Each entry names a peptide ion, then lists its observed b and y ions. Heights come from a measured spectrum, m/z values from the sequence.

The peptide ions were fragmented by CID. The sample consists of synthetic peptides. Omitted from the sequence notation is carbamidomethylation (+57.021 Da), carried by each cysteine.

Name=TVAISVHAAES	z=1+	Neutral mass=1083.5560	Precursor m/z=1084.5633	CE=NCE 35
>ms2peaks
306.130 | 3 (y3+)
377.167 | 5 (y4+)
385.245 | 1 (b4+)
472.277 | 6 (b5+)
514.226 | 187 (y5+)
571.345 | 11 (b6+)
613.294 | 42 (y6+)
700.326 | 81 (y7+)
708.404 | 235 (b7+)
779.441 | 482 (b8+)
813.410 | 49 (y8+)
850.478 | 414 (b9+)
884.447 | 100 (y9+)
979.521 | 1000 (b10+)
983.516 | 3 (y10+)
//

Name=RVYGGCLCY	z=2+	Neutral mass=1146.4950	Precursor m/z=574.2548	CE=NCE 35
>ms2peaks
182.081 | 106 (y1+)
256.177 | 50 (b2+)
342.112 | 472 (y2+)
347.160 | 5 (b6++)
403.703 | 137 (b7++)
419.240 | 133 (b3+)
455.196 | 108 (y3+)
476.262 | 37 (b4+)
483.718 | 1000 (b8++)
533.283 | 46 (b5+)
615.227 | 32 (y4+)
672.248 | 28 (y5+)
693.314 | 154 (b6+)
729.269 | 93 (y6+)
806.398 | 675 (b7+)
892.333 | 74 (y7+)
966.428 | 572 (b8+)
991.401 | 1 (y8+)
//

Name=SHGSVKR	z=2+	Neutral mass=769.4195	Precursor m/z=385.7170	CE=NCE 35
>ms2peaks
175.119 | 167 (y1+)
185.079 | 3 (b4++)
225.098 | 625 (b2+)
245.161 | 2 (y4++)
273.672 | 8 (y5++)
282.120 | 45 (b3+)
303.214 | 15 (y2+)
342.201 | 274 (y6++)
369.152 | 62 (b4+)
402.282 | 21 (y3+)
468.220 | 54 (b5+)
489.314 | 83 (y4+)
546.336 | 1000 (y5+)
596.315 | 58 (b6+)
683.395 | 6 (y6+)
//

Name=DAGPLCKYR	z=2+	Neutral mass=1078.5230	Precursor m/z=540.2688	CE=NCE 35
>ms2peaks
175.119 | 21 (y1+)
187.071 | 21 (b2+)
244.093 | 13 (b3+)
313.658 | 6 (y4++)
338.182 | 91 (y2+)
341.146 | 12 (b4+)
370.200 | 9 (y5++)
418.726 | 373 (y6++)
447.237 | 803 (y7++)
454.230 | 48 (b5+)
466.277 | 77 (y3+)
482.755 | 1000 (y8++)
614.260 | 27 (b6+)
626.308 | 186 (y4+)
739.392 | 49 (y5+)
742.355 | 13 (b7+)
836.445 | 109 (y6+)
893.466 | 73 (y7+)
905.419 | 34 (b8+)
964.503 | 1 (y8+)
//

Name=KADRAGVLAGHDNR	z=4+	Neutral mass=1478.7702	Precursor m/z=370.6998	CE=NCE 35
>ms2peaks
157.761 | 1 (b4+++)
158.087 | 1 (b3++)
175.119 | 8 (y1+)
181.087 | 1 (y4+++)
181.440 | 1 (b5+++)
200.095 | 2 (y5+++)
200.139 | 2 (b2+)
200.447 | 2 (b6+++)
202.598 | 1 (y3++)
223.774 | 1 (y6+++)
233.470 | 1 (b7+++)
236.137 | 2 (b4++)
261.468 | 6 (y7+++)
271.128 | 76 (y4++)
271.164 | 76 (b8+++)
289.162 | 158 (y2+)
294.491 | 1 (y8+++)
294.843 | 1 (b9+++)
299.638 | 36 (y5++)
313.851 | 2 (b10+++)
315.166 | 4 (b3+)
335.157 | 29 (y6++)
337.177 | 3 (y10+++)
349.701 | 5 (b7++)
359.537 | 30 (b11+++)
389.211 | 67 (y11+++)
391.699 | 20 (y7++)
397.879 | 114 (b12+++)
404.189 | 100 (y3+)
406.243 | 10 (b8++)
427.553 | 132 (y12+++)
441.233 | 26 (y8++)
441.761 | 26 (b9++)
451.232 | 1000 (y13+++)
469.744 | 10 (y9++)
470.272 | 28 (b10++)
471.267 | 4 (b4+)
505.262 | 20 (y10++)
538.802 | 2 (b11++)
541.248 | 15 (y4+)
542.305 | 5 (b5+)
583.313 | 1 (y11++)
596.315 | 1 (b12++)
598.269 | 29 (y5+)
599.326 | 10 (b6+)
653.337 | 2 (b13++)
669.306 | 10 (y6+)
698.394 | 1 (b7+)
782.390 | 1 (y7+)
811.478 | 11 (b8+)
882.516 | 1 (b9+)
//

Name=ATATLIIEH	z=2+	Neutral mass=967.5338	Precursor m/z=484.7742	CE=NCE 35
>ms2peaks
156.077 | 56 (y1+)
173.092 | 147 (b2+)
244.129 | 14 (b3+)
256.147 | 12 (y4++)
285.119 | 87 (y2+)
312.689 | 7 (y5++)
345.177 | 169 (b4+)
363.213 | 11 (y6++)
398.203 | 634 (y3+)
398.732 | 634 (y7++)
449.256 | 62 (y8++)
458.261 | 303 (b5+)
511.287 | 1000 (y4+)
571.345 | 247 (b6+)
624.372 | 415 (y5+)
684.429 | 65 (b7+)
725.419 | 394 (y6+)
796.456 | 793 (y7+)
813.472 | 26 (b8+)
897.504 | 10 (y8+)
//

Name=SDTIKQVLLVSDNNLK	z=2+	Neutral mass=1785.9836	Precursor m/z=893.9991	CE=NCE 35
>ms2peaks
260.197 | 6 (y2+)
304.114 | 80 (b3+)
374.240 | 27 (y3+)
417.198 | 62 (b4+)
488.283 | 193 (y4+)
508.293 | 19 (y9++)
545.293 | 93 (b5+)
549.332 | 39 (b10++)
603.310 | 149 (y5+)
650.361 | 29 (b12++)
673.352 | 277 (b6+)
690.342 | 813 (y6+)
707.383 | 85 (b13++)
764.404 | 87 (b14++)
772.420 | 390 (b7+)
789.410 | 620 (y7+)
792.970 | 470 (y14++)
820.946 | 176 (b15++)
850.483 | 157 (y15++)
885.504 | 1000 (b8+)
902.494 | 323 (y8+)
998.588 | 321 (b9+)
1015.578 | 603 (y9+)
1097.656 | 545 (b10+)
1114.647 | 352 (y10+)
1184.688 | 101 (b11+)
1242.705 | 490 (y11+)
1299.715 | 121 (b12+)
1370.800 | 142 (y12+)
1413.758 | 49 (b13+)
1483.884 | 45 (y13+)
1527.801 | 52 (b14+)
1640.885 | 65 (b15+)
//

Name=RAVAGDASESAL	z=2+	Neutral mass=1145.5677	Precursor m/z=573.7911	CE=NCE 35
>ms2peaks
203.139 | 75 (y2+)
228.146 | 15 (b2+)
290.171 | 96 (y3+)
321.172 | 4 (b7++)
327.214 | 116 (b3+)
364.688 | 17 (b8++)
398.251 | 83 (b4+)
419.214 | 50 (y4+)
429.209 | 121 (b9++)
455.272 | 46 (b5+)
472.725 | 413 (b10++)
506.246 | 104 (y5+)
508.244 | 1000 (b11++)
570.299 | 4 (b6+)
641.337 | 183 (b7+)
692.310 | 11 (y7+)
728.369 | 132 (b8+)
749.331 | 51 (y8+)
820.368 | 145 (y9+)
857.411 | 383 (b9+)
919.437 | 18 (y10+)
944.443 | 323 (b10+)
1015.480 | 260 (b11+)
//

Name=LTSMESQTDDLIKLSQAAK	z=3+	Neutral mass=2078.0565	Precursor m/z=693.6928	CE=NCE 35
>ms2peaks
209.126 | 1 (y4++)
215.139 | 33 (b2+)
218.150 | 2 (y2+)
289.187 | 3 (y3+)
302.171 | 8 (b3+)
373.232 | 12 (y7++)
417.246 | 4 (y4+)
433.212 | 16 (b4+)
486.316 | 15 (y9++)
504.278 | 14 (y5+)
543.830 | 56 (y10++)
562.254 | 30 (b5+)
601.343 | 16 (y11++)
617.362 | 65 (y6+)
649.286 | 9 (b6+)
651.867 | 49 (y12++)
715.896 | 57 (y13++)
745.457 | 6 (y7+)
759.412 | 361 (y14++)
777.345 | 9 (b7+)
788.400 | 5 (b14++)
823.933 | 399 (y15++)
831.916 | 1 (b15++)
858.541 | 8 (y8+)
878.392 | 4 (b8+)
889.454 | 143 (y16++)
895.946 | 12 (b16++)
931.464 | 7 (b17++)
932.970 | 1000 (y17++)
966.983 | 23 (b18++)
971.625 | 4 (y9+)
983.494 | 97 (y18++)
993.419 | 1 (b9+)
1086.652 | 4 (y10+)
1108.446 | 2 (b10+)
1201.679 | 1 (y11+)
1221.530 | 3 (b11+)
1302.726 | 1 (y12+)
1334.614 | 3 (b12+)
1430.785 | 1 (y13+)
1517.817 | 1 (y14+)
//

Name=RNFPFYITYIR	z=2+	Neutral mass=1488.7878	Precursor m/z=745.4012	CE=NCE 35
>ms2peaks
271.151 | 181 (b2+)
288.203 | 31 (y2+)
333.203 | 4 (y5++)
413.206 | 30 (b6++)
418.220 | 167 (b3+)
451.266 | 62 (y3+)
469.748 | 43 (b7++)
488.269 | 1 (y7++)
515.273 | 18 (b4+)
520.272 | 84 (b8++)
536.795 | 109 (y8++)
552.314 | 136 (y4+)
601.803 | 32 (b9++)
610.329 | 110 (y9++)
658.345 | 14 (b10++)
662.341 | 295 (b5+)
665.398 | 117 (y5+)
667.351 | 10 (y10++)
825.404 | 427 (b6+)
828.461 | 127 (y6+)
938.488 | 467 (b7+)
975.530 | 97 (y7+)
1039.536 | 417 (b8+)
1072.583 | 1000 (y8+)
1202.599 | 492 (b9+)
1219.651 | 558 (y9+)
1315.683 | 644 (b10+)
1333.694 | 894 (y10+)
//

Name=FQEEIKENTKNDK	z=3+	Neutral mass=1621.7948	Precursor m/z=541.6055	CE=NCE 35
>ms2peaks
188.595 | 1 (y3++)
262.140 | 6 (y2+)
276.134 | 137 (b2+)
303.166 | 3 (y5++)
360.188 | 23 (y6++)
376.183 | 13 (y3+)
388.203 | 6 (b6++)
405.177 | 25 (b3+)
424.709 | 13 (y7++)
452.724 | 2 (b7++)
488.757 | 36 (y8++)
504.278 | 8 (y4+)
509.746 | 5 (b8++)
534.219 | 9 (b4+)
545.299 | 19 (y9++)
560.269 | 1 (b9++)
605.325 | 12 (y5+)
609.820 | 118 (y10++)
647.304 | 15 (b5+)
674.341 | 1000 (y11++)
681.338 | 5 (b11++)
719.368 | 17 (y6+)
738.370 | 130 (y12++)
738.852 | 130 (b12++)
775.398 | 1 (b6+)
848.411 | 27 (y7+)
904.441 | 6 (b7+)
976.506 | 7 (y8+)
1018.484 | 2 (b8+)
1089.590 | 1 (y9+)
1119.532 | 1 (b9+)
1218.632 | 1 (y10+)
1247.627 | 1 (b10+)
//